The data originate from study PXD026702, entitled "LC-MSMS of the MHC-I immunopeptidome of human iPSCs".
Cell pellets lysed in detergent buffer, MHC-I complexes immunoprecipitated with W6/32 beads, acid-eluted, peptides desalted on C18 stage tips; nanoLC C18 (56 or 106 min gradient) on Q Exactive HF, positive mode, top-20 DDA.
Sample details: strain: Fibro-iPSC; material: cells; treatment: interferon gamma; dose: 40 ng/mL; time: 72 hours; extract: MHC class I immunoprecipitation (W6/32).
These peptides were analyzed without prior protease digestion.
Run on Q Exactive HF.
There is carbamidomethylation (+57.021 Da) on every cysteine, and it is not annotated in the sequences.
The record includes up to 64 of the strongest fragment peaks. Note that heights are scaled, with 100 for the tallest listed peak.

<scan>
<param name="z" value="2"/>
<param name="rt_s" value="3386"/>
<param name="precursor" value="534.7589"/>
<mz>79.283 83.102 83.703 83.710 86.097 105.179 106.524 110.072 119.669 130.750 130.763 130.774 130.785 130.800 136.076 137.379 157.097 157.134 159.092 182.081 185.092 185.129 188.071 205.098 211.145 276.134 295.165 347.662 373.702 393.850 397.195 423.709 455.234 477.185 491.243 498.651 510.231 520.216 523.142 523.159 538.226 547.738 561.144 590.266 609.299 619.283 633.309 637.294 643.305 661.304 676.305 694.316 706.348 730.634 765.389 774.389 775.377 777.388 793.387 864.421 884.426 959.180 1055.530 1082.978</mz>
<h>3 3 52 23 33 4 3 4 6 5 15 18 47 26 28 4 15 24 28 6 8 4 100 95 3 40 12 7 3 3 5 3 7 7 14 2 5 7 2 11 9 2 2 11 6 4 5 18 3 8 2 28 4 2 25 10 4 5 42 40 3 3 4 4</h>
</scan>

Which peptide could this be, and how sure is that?
SPESHVGVAW (confident)

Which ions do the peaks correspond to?
110.07,imm H
157.10,a(2)
159.09,imm W
185.09,b(2)
205.10,y(1)
276.13,y(2)
347.66,b(7)(2+)
397.20,b(8)(2+)
423.71,b(9)-18(2+)
491.24,y(9)(2+)
510.23,a(5)
520.22,b(5)-18
538.23,b(5)
609.30,a(6)
619.28,b(6)-18
637.29,b(6)
676.31,b(7)-18
694.32,b(7)
765.39,a(8)
775.38,b(8)-18
793.39,b(8)
864.42,b(9)
884.43,y(8)

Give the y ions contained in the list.
y1, y2, y8 and y9.

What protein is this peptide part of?
Cystathionine beta-synthase (CBS, P35520), residues 199 to 208.

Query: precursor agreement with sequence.
Error in ppm: -0.3 (calculated m/z 534.7591).

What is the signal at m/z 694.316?
The ion b(7) accounts for m/z 694.316: the first 7 residues (SPESHVG), charge 1+.